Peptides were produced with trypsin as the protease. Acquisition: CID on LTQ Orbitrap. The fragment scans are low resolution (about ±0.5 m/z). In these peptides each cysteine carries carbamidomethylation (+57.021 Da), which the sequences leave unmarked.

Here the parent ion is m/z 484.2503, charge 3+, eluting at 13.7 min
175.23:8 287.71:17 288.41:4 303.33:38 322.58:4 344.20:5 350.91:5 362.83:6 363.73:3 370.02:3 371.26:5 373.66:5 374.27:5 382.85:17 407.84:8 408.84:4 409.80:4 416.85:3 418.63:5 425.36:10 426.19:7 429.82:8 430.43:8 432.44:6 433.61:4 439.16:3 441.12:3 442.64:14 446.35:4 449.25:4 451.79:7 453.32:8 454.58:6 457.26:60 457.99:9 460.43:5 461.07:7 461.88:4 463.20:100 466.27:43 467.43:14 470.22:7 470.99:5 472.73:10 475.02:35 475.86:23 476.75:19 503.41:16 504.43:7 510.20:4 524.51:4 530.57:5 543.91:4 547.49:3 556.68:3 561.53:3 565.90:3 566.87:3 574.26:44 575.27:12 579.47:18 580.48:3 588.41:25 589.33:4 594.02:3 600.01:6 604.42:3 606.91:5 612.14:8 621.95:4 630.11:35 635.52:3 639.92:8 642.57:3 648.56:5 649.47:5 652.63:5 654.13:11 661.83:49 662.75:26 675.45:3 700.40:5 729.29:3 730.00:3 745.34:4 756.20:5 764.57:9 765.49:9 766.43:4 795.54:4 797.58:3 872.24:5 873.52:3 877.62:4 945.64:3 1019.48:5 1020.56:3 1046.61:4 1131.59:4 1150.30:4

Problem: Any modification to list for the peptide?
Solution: Yes. To report: oxidation on M2.

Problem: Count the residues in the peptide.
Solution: 14 residues in total.

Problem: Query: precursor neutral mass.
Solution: 1449.729 Da, obtained as 3 × (m/z − 1.00728).

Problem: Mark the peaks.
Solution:
175.23 y1
303.33 y2
432.44 y3
503.41 y4
574.26 y5
287.71 y5 2+
945.64 y10
1046.61 y11
588.41 y12 2+
661.83 y13 2+
764.57 b8
382.85 b8 2+
877.62 b9
475.02 b10 2+
1019.48 b11
579.47 y12-H2O 2+
630.11 b13-H2O 2+
504.43 y4 13C
575.27 y5 13C
1020.56 b11 13C

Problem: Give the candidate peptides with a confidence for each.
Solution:
  KM[Oxidation]ETSGGGLAAEKR | very high, 99%